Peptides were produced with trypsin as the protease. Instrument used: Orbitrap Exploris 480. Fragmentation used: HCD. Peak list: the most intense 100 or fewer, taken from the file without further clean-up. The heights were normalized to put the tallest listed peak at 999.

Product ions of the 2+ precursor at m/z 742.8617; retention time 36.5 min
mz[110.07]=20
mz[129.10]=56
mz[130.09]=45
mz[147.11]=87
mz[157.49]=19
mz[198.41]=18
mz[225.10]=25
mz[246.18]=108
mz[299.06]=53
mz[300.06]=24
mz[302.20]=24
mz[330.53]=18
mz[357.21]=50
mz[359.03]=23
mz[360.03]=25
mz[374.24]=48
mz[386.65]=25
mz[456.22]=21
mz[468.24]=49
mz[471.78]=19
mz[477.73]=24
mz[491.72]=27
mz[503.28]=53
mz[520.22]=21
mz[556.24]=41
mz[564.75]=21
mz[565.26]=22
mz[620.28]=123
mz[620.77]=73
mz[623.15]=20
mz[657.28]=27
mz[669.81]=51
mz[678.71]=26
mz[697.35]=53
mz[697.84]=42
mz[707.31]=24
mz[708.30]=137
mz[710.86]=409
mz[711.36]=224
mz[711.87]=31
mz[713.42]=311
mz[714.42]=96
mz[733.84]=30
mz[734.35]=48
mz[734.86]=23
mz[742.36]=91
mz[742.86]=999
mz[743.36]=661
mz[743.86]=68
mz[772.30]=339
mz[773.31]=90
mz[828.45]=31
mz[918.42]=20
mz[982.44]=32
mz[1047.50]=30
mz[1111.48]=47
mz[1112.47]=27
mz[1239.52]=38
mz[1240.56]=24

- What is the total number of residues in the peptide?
  Length: 12 residues.

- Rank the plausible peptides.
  {"M[Oxidation]RSEHDPIEQVK": 0.99}

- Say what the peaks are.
  147.11 (y1) | 246.18 (y2) | 374.24 (y3) | 503.28 (y4) | 713.42 (y6) | 357.21 (y6++) | 828.45 (y7) | 520.22 (b4) | 657.28 (b5) | 772.30 (b6) | 386.65 (b6++) | 982.44 (b8) | 491.72 (b8++) | 1111.48 (b9) | 556.24 (b9++) | 669.81 (b11++) | 129.10 (y1-H2O) | 130.09 (y1-NH3) | 456.22 (b4-CH4SO) | 708.30 (b6-CH4SO) | 710.86 (precursor-CH4SO++) | 734.35 (precursor-NH3++) | 742.86 (precursor++) | 468.24 (internal-PIEQ) | 110.07 (H immonium) | 711.36 (precursor-CH4SO++ isotope) | 711.87 (precursor-CH4SO++ 2nd isotope) | 714.42 (y6 isotope) | 734.86 (precursor-NH3++ isotope) | 743.36 (precursor++ isotope) | 743.86 (precursor++ 2nd isotope) | 773.31 (b6 isotope)

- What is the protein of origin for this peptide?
  Pyruvate dehydrogenase E1 component subunit alpha (pdhA, Q1MH34, Rhizobium johnstonii), residues 288 to 299 (shared; other genes: 1).

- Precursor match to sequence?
  By calculation the m/z is 742.8617, which means an error of -0.1 ppm.

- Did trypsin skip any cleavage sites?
  Uncut after R2; total 1.

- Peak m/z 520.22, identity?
  m/z 520.22, ion b4, the first 4 residues (MRSE), charge 1+.